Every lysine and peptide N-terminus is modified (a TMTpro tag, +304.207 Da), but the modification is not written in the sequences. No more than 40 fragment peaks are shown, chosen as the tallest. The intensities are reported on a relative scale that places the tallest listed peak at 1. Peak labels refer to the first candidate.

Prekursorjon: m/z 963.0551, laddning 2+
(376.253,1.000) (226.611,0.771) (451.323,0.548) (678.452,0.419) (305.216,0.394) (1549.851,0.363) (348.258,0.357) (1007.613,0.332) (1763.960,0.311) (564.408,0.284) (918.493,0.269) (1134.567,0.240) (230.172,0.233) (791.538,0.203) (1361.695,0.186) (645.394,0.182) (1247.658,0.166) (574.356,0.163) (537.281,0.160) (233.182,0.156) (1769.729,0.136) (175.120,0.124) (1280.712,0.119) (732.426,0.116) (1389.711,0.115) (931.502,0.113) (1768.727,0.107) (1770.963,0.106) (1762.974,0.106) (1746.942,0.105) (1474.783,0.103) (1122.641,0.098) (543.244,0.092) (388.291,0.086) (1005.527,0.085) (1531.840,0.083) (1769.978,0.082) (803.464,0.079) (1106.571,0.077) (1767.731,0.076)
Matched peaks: y1 451.323, y2 564.408, y3 678.452, y4 791.538, y6 1007.613, y7 1122.641, y9 1280.712, y12 1549.851, b1 376.253, b3 574.356, b4 645.394, b5 732.426, b6 803.464, b7 918.493, b8 1005.527, b9 1134.567, b10 1247.658, b11 1361.695, b12 1474.783, y12-H2O 1531.840, a1 348.258, a9 1106.571, PTASAD internal 543.244, cleaved tag 305.216
Suggested sequence: APTASADSELNLK
Match probability: 99%
Lower-ranked matches: none close
Monoisotopic mass: 1924.0763 Da
Measured neutral mass: 1924.096 Da

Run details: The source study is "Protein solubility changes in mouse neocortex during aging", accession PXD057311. Organism of origin: Mus musculus. Sample conditions: run type: fraction series; material: neocortex; fraction: basic pH fraction 64. Proteins were cut into peptides with trypsin. Spectra from Orbitrap Exploris 480, fragmentation method HCD.